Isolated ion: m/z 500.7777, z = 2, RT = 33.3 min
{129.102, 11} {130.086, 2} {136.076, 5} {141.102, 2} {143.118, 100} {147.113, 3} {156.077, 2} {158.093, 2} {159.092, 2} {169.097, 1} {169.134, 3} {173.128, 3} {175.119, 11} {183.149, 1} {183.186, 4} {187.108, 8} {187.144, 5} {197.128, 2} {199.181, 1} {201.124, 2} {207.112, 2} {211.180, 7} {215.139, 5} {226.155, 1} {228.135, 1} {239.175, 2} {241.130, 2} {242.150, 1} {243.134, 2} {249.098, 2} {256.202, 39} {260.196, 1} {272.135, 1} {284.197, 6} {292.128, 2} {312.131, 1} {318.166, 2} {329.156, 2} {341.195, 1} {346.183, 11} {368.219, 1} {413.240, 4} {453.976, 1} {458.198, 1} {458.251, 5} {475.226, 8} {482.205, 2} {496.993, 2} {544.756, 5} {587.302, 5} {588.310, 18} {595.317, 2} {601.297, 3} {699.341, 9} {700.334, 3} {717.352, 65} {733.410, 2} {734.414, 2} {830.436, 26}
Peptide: [Carbamidomethyl]-IIEIEGNR, 0.85
Modified residues: carbamidomethylation on the N-terminus | Chemical formula: C42H73N13O15 | Monoisotopic mass: 999.5349 Da | Explained intensity: 73% | Organism: Homo sapiens | Neutral mass: 999.541 Da
What each peak is:
{129.102, 11}[?] {130.086, 2}[?] {136.076, 5}[?] {141.102, 2}[?] {143.118, 100}[a1] {147.113, 3}[?] {156.077, 2}[?] {158.093, 2}[y1-NH3] {159.092, 2}[?] {169.097, 1}[?] {169.134, 3}[?] {173.128, 3}[?] {175.119, 11}[y1] {183.149, 1}[?] {183.186, 4}[?] {187.108, 8}[?] {187.144, 5}[?] {197.128, 2}[?] {199.181, 1}[?] {201.124, 2}[?] {207.112, 2}[?] {211.180, 7}[?] {215.139, 5}[IE-CO internal] {226.155, 1}[?] {228.135, 1}[?] {239.175, 2}[?] {241.130, 2}[?] {242.150, 1}[?] {243.134, 2}[IE internal] {249.098, 2}[?] {256.202, 39}[a2] {260.196, 1}[?] {272.135, 1}[y2-NH3] {284.197, 6}[b2] {292.128, 2}[?] {312.131, 1}[?] {318.166, 2}[?] {329.156, 2}[y3-NH3] {341.195, 1}[?] {346.183, 11}[y3] {368.219, 1}[?] {413.240, 4}[b3] {453.976, 1}[?] {458.198, 1}[y4-NH3] {458.251, 5}[?] {475.226, 8}[y4] {482.205, 2}[?] {496.993, 2}[?] {544.756, 5}[?] {587.302, 5}[?] {588.310, 18}[y5] {595.317, 2}[?] {601.297, 3}[?] {699.341, 9}[y6-H2O] {700.334, 3}[?] {717.352, 65}[y6] {733.410, 2}[?] {734.414, 2}[?] {830.436, 26}[y7]

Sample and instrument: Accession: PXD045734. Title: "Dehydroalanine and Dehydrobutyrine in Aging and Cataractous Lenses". The sample was prepared from Homo sapiens. Sample details: material: lens fiber cells; extract: urea-insoluble fraction; lens region: cortex. Proteins were subjected to digestion with trypsin. Acquisition: HCD on Q Exactive.